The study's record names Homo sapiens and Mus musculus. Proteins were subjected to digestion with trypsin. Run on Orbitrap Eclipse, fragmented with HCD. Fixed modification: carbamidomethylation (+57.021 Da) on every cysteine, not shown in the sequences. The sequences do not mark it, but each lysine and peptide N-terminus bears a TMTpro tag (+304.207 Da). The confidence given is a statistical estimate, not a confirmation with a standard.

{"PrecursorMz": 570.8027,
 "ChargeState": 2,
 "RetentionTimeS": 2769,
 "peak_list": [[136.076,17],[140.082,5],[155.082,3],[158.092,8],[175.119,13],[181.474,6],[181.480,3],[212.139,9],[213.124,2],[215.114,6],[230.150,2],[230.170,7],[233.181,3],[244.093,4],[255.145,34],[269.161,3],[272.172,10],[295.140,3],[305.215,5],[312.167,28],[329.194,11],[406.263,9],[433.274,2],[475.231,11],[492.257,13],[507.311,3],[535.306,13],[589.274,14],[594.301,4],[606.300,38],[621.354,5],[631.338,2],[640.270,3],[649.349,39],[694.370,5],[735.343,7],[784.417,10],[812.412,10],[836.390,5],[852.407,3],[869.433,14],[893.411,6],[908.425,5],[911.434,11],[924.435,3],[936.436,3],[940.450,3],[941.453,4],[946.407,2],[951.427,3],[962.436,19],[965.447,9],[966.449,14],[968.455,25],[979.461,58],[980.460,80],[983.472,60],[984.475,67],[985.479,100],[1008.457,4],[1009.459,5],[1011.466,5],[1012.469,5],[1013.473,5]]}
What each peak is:
y1+ 175.119
y2+ 272.172
y3+ 329.194
y4+ 492.257
y5+ 606.300
y6+ 735.343
b1+ 406.263
b2+ 535.306
b3+ 649.349
b4+ 812.412
b5+ 869.433
y1-NH3+ 158.092
y2-NH3+ 255.145
y3-NH3+ 312.167
y4-NH3+ 475.231
y5-NH3+ 589.274
y5-NH3++ 295.140
b3-H2O+ 631.338
b5-NH3+ 852.407
a2+ 507.311
a3+ 621.354
a4+ 784.417
imm. Y 136.076
tag ion 305.215
Shortlist:
- TENYGPR (confidence 99%)
Modifications: only the fixed ones
Chemical formula: C43[13C]7H78N12[15N]2O16
Calculated mass: 1139.5896 Da
Mass error: +1.1 ppm
Share of listed intensity explained: 36%
Cleavages seen: 6 of 6
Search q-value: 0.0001
Species: Mus musculus
Measured neutral mass: 1139.591 Da